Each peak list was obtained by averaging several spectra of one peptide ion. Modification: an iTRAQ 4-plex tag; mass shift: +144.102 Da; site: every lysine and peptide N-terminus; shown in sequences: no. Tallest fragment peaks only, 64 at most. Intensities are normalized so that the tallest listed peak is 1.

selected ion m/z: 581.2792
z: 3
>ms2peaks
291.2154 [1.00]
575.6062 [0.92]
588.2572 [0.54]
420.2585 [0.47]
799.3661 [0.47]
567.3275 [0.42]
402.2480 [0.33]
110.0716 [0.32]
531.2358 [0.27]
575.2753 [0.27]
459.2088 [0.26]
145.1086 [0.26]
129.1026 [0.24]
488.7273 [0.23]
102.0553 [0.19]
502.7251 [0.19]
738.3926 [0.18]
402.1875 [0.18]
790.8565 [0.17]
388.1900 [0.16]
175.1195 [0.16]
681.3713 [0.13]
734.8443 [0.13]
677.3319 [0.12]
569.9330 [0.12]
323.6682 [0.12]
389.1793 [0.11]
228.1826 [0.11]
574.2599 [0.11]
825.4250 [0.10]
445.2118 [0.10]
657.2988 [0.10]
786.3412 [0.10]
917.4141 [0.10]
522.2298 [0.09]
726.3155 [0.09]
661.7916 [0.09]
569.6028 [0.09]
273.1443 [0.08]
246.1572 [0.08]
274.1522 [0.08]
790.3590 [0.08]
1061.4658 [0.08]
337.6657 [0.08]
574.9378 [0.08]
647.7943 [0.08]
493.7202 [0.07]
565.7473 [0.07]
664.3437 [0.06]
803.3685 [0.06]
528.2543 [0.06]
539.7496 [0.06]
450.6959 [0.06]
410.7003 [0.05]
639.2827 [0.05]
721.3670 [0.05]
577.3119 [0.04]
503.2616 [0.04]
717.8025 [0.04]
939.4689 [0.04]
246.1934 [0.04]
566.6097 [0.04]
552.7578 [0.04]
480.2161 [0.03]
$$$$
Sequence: EDREENSGNFEK (0.99)
PTMs: only the fixed ones
Matched intensity: 71%
Residues whose order the peaks leave open: none
Assigned peaks: 102.0553 is immonium E | 145.1086 is tag ion | 246.1572 is a1 | 273.1443 is b3++ | 274.1522 is b1 | 291.2154 is y1 | 337.6657 is b4++ | 389.1793 is b2 | 402.1875 is b5++ | 402.2480 is y2-H2O | 420.2585 is y2 | 450.6959 is b6-NH3++ | 459.2088 is b6++ | 493.7202 is b7-H2O++ | 502.7251 is b7++ | 522.2298 is b8-H2O++ | 528.2543 is b3-NH3 | 531.2358 is b8++ | 567.3275 is y3 | 575.2753 is prec-H2O+++ | 575.6062 is prec-NH3+++ | 588.2572 is b9++ | 657.2988 is b4-NH3 | 661.7916 is b10++ | 664.3437 is y4-NH3 | 677.3319 is y10++ | 681.3713 is y4 | 717.8025 is b11-NH3++ | 721.3670 is y5-NH3 | 726.3155 is b11++ | 734.8443 is y11++ | 738.3926 is y5 | 786.3412 is b5-NH3 | 803.3685 is b5 | 825.4250 is y6 | 917.4141 is b6 | 939.4689 is y7 | 1061.4658 is b8

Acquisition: Organism: Plasmodium falciparum. Fragmentation was done with HCD.